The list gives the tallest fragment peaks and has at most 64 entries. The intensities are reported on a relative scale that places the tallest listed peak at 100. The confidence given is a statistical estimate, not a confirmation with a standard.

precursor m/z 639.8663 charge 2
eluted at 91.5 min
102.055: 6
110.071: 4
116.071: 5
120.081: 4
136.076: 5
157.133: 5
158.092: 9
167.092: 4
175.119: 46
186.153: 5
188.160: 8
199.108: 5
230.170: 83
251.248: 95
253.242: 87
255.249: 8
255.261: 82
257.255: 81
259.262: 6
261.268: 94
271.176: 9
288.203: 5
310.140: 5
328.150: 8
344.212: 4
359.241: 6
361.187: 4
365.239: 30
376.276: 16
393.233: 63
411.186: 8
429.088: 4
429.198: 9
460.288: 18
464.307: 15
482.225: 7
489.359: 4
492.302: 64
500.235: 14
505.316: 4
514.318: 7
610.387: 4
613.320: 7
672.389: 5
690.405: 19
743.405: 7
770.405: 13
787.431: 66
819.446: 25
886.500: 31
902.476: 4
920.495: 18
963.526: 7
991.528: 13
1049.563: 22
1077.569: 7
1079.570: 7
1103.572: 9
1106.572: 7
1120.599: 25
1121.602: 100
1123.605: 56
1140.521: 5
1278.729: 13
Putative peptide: [TMT6plex]-YVPTETAIR [99%]
Modified residues: a TMT 6/10/11-plex tag on the N-terminus
Chemical formula: C55[13C]4H96N13[15N]O17
Mass error: -0.2 ppm
Share of listed intensity explained: 43%
Backbone bonds with an ion: 7 of 8
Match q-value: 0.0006
Source protein: Doublecortin domain-containing protein (MGAL_10B075955, A0A8B6D304)
Position in protein: 58-66
Protein's organism: Mytilus galloprovincialis
Order taken from the database: P3-T4
Peak assignments:
* 102.055 = imm. E
* 136.076 = imm. Y
* 158.092 = y1-NH3
* 175.119 = y1
* 230.170 = tag ion
* 271.176 = y2-NH3
* 288.203 = y2
* 310.140 = int PTE-H2O
* 328.150 = int PTE
* 359.241 = y3
* 365.239 = a1
* 393.233 = b1
* 429.198 = int PTET
* 460.288 = y4
* 464.307 = a2
* 492.302 = b2
* 500.235 = int PTETA
* 613.320 = int PTETAI
* 672.389 = b4-H2O
* 690.405 = b4
* 770.405 = y7-NH3
* 787.431 = y7
* 819.446 = b5
* 886.500 = y8
* 902.476 = b6-H2O
* 920.495 = b6
* 991.528 = b7
* 1278.729 = precursor

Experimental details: The origin of the sample is Mytilus galloprovincialis. Sample conditions: run type: fraction series; material: gills; mixed conditions: control, solvent control (acetone) and TDCPP 10 µg/L at 7 and 28 days; extract: high pH reversed-phase peptide fraction; fraction: fraction 3. Protein digestion was performed with trypsin. Measured on LTQ Orbitrap Elite.